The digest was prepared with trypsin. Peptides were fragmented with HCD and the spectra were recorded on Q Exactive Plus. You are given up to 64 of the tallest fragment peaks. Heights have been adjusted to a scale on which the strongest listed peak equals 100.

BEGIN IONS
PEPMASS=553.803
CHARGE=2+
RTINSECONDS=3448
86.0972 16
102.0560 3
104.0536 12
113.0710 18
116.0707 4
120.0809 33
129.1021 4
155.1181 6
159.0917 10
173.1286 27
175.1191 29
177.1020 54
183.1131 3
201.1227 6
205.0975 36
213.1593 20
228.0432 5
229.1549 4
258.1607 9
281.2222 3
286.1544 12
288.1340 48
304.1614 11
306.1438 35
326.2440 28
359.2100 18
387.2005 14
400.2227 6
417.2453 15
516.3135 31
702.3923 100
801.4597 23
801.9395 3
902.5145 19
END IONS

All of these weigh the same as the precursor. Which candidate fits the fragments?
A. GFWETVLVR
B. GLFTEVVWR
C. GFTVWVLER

Candidate C. Count of matched b and y ions: 3 for A, 1 for B and 9 for C.

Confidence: high
Matched peaks: 702.3923 y5 | 177.1020 a2 | 288.1340 b3-H2O | 205.0975 b2 | 306.1438 b3 | 120.0809 F immonium | 516.3135 y4 | 175.1191 y1 | 173.1286 internal TV-CO | 801.4597 y6 | 213.1593 internal VL | 902.5145 y7 | 86.0972 L/I immonium | 417.2453 y3 | 387.2005 b4-H2O | 286.1544 y2-H2O | 304.1614 y2 | 159.0917 W immonium | 201.1227 internal TV | 400.2227 y3-NH3 | 183.1131 internal TV-H2O | 102.0560 E immonium